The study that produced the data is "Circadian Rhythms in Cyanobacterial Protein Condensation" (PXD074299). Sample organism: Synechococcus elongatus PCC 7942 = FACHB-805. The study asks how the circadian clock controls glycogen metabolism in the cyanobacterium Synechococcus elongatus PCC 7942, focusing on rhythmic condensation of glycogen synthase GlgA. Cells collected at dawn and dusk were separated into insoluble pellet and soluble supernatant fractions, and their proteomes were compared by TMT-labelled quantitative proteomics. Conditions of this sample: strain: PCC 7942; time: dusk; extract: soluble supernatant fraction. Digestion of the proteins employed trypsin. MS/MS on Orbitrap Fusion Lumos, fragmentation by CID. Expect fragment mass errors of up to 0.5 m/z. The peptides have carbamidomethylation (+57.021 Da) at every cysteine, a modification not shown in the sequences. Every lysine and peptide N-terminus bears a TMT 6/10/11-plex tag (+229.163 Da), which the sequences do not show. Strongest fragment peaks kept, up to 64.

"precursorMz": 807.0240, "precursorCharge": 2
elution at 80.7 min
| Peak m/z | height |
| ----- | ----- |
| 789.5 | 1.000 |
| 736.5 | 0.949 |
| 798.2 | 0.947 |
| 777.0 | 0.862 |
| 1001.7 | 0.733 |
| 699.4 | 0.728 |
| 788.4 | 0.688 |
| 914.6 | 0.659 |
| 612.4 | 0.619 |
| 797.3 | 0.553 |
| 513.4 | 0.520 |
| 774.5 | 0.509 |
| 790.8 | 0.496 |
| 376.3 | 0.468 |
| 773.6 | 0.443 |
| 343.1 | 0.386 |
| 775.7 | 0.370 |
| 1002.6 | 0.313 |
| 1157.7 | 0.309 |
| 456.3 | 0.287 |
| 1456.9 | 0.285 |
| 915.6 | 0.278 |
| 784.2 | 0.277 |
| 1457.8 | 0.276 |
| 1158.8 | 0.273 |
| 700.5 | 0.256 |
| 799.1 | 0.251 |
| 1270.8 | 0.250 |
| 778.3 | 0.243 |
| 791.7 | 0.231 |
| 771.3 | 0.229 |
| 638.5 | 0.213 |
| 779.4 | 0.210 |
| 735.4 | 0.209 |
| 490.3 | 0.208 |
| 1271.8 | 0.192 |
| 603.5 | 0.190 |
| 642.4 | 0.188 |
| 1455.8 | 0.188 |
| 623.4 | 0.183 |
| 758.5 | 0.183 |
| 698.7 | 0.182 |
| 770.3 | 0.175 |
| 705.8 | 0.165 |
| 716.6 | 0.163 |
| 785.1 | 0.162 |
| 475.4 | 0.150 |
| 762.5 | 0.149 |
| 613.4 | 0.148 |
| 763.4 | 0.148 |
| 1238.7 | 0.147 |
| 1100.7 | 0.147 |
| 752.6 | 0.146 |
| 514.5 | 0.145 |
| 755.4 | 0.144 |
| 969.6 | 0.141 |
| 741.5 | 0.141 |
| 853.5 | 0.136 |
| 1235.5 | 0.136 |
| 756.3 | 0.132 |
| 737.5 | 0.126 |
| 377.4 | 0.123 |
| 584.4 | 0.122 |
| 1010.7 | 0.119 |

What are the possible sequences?
LLGVSPTLINK (prob. 99%)

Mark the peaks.
| m/z | ion |
|---|---|
| 376.3 | y1 |
| 377.4 | y1 iso1 |
| 456.3 | b2 |
| 490.3 | y2 |
| 513.4 | b3 |
| 514.5 | b3 iso1 |
| 584.4 | a4 |
| 603.5 | y3 |
| 612.4 | b4 |
| 613.4 | b4 iso1 |
| 699.4 | b5 |
| 700.5 | b5 iso1 |
| 716.6 | y4 |
| 798.2 | p-H2O++ |
| 914.6 | y6 |
| 915.6 | y6 iso1 |
| 1001.7 | y7 |
| 1002.6 | y7 iso1 |
| 1010.7 | b8 |
| 1100.7 | y8 |
| 1157.7 | y9 |
| 1158.8 | y9 iso1 |
| 1270.8 | y10 |
| 1271.8 | y10 iso1 |